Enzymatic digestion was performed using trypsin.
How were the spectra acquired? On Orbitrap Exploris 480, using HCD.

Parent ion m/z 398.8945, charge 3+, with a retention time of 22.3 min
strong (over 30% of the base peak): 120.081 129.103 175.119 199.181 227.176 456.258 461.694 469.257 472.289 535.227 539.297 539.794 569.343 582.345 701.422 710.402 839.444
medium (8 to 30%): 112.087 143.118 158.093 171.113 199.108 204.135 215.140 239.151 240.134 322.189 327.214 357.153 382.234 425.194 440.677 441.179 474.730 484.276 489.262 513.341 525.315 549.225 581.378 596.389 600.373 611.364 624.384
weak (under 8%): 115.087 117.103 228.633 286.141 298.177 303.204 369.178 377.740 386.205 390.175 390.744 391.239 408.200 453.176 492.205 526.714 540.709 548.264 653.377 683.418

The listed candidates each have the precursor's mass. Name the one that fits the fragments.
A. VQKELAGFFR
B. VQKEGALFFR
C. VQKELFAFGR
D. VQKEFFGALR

VQKEGALFFR, candidate B. Match counts for b and y ions: 6 for A, 8 for B, 4 for C and 4 for D.

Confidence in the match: very high
Peak labels: R-NH3 immonium = 112.09, F immonium = 120.08, y1-NH3 = 158.09, y1 = 175.12, y2 = 322.19, int(QKE) = 386.21, y3 = 469.26, y8++ = 484.28, y9-H2O++ = 539.30, y9-NH3++ = 539.79, y4 = 582.35, y5 = 653.38, y6 = 710.40, y7 = 839.44